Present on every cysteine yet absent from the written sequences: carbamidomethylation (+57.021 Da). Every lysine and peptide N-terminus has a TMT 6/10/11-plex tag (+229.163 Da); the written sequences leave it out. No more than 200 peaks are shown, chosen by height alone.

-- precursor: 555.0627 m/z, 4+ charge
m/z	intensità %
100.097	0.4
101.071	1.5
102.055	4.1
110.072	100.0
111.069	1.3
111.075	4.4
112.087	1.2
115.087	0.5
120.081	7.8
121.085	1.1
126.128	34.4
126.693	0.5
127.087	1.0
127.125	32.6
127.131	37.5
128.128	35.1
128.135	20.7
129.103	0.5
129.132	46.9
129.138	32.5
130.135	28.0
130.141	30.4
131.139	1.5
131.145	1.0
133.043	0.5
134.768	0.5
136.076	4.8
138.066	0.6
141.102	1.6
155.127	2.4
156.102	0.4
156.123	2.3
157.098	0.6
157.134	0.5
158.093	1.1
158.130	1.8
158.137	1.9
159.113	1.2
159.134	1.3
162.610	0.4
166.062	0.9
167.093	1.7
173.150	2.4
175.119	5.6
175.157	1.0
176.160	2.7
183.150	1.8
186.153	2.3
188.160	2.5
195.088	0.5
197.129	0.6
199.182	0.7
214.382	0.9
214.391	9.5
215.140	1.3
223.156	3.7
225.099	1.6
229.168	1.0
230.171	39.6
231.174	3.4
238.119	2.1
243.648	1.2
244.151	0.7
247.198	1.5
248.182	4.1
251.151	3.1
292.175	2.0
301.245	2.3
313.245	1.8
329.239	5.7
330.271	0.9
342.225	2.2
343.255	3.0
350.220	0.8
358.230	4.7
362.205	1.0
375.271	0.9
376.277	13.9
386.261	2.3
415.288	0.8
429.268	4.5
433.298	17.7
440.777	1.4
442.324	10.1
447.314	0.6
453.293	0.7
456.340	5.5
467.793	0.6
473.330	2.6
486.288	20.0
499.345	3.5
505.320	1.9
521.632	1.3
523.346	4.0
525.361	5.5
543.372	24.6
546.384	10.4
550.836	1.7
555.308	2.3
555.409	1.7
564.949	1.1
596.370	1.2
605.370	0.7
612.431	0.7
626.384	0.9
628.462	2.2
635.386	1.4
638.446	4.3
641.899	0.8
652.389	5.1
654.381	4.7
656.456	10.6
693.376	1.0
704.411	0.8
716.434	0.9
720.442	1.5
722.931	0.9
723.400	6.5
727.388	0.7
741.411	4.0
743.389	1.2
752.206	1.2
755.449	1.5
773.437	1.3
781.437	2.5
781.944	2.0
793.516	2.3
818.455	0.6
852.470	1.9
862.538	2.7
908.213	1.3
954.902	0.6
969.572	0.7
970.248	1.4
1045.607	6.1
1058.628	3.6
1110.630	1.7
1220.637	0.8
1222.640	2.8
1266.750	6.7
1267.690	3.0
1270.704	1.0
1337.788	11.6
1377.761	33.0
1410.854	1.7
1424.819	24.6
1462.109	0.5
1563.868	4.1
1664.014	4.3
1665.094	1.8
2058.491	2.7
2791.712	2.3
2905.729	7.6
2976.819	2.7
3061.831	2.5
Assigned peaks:
m/z 101.071: Q immonium
m/z 102.055: E immonium
m/z 112.087: R-NH3 immonium
m/z 120.081: F immonium
m/z 121.085: F immonium isotope
m/z 126.128: reporter ion
m/z 127.125: reporter ion
m/z 127.131: reporter ion
m/z 128.128: reporter ion
m/z 128.135: reporter ion
m/z 129.132: reporter ion
m/z 129.138: reporter ion
m/z 130.135: reporter ion
m/z 130.141: reporter ion
m/z 131.139: reporter ion
m/z 131.145: reporter ion
m/z 230.171: whole tag
m/z 231.174: whole tag isotope
m/z 358.230: b1
m/z 376.277: y1
m/z 429.268: b2
m/z 486.288: b3
m/z 523.346: y2
m/z 626.384: a5
m/z 652.389: y3
m/z 654.381: b5
m/z 723.400: b6-H2O
m/z 741.411: b6
m/z 773.437: y11-H2O 2+
m/z 781.437: y4
m/z 1377.761: y9
m/z 1563.868: y11
ID: QAGPASVPLRTEEEFK
ID confidence: confident
Monoisotopic mass: 2216.2207 Da
Mass error: +0.5 ppm
Matched intensity: 52%
Backbone bonds with an ion: 10 of 15
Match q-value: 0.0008
Protein's organism: Homo sapiens
Neutral mass: 2216.222 Da

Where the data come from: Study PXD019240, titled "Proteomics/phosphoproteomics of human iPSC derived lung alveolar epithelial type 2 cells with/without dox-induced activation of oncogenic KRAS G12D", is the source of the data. The material is from Homo sapiens. Conditions of this sample: strain: iPSC line with NKX2-1 GFP and SFTPC tdTomato reporters; material: iPSC-derived alveolar epithelial type 2 cells; genotype: doxycycline-inducible KRAS G12D in AAVS1; extract: whole proteome; tmt mix: doxycycline vs vehicle. The enzyme used for digestion was trypsin. Which instrument? Q Exactive HF-X. Multiply charged fragments may be listed at their singly charged m/z, since the data were charge-deconvoluted.